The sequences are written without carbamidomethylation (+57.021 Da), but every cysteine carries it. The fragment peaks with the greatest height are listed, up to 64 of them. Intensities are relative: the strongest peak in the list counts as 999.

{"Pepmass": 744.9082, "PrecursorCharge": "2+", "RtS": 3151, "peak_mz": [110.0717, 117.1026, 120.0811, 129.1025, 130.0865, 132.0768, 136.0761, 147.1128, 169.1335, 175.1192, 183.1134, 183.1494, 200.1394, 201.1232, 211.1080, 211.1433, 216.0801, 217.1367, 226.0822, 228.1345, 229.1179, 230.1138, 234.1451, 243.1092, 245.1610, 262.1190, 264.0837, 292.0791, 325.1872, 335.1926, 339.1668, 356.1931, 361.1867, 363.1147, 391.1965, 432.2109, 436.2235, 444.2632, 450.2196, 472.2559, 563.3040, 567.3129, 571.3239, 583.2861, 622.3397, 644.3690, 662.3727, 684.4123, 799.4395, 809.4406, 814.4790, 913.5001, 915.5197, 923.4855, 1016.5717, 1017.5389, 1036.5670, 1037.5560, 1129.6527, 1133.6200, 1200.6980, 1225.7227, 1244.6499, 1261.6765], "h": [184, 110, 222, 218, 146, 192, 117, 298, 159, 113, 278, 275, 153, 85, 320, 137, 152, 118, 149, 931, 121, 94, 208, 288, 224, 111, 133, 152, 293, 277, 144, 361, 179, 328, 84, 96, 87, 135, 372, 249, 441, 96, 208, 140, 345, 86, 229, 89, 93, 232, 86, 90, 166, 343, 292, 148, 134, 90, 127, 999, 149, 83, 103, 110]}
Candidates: {"LNQPINFVIDTSK": "99%"}
Modified residues: none; Chemical formula: C67H109N17O21; Calculated monoisotopic mass: 1487.7984 Da; Mass error: +2.3 ppm; Bonds covered: 11 of 12; Order taken from the database: L1-N2
Identified fragments:
120.0811: F immonium
129.1025: y1-H2O
130.0865: y1-NH3
147.1128: y1
183.1494: internal PI-CO
200.1394: a2
201.1232: internal ID-CO
211.1080: b2-NH3
211.1433: internal PI
228.1345: b2
229.1179: internal ID
234.1451: y2
243.1092: internal NQ
262.1190: internal NF
325.1872: internal PIN
335.1926: y3
339.1668: b3-NH3
356.1931: b3
361.1867: internal NFV
432.2109: y4-H2O
436.2235: b4-NH3
450.2196: y4
472.2559: internal PINF
563.3040: y5
567.3129: y10^2
571.3239: internal PINFV
622.3397: y11-H2O^2
662.3727: y6
684.4123: internal PINFVI
809.4406: y7
923.4855: y8
1036.5670: y9
1133.6200: y10
1244.6499: y11-NH3
1261.6765: y11

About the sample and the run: Digestion of the proteins employed trypsin. MS2 fragmentation method: HCD.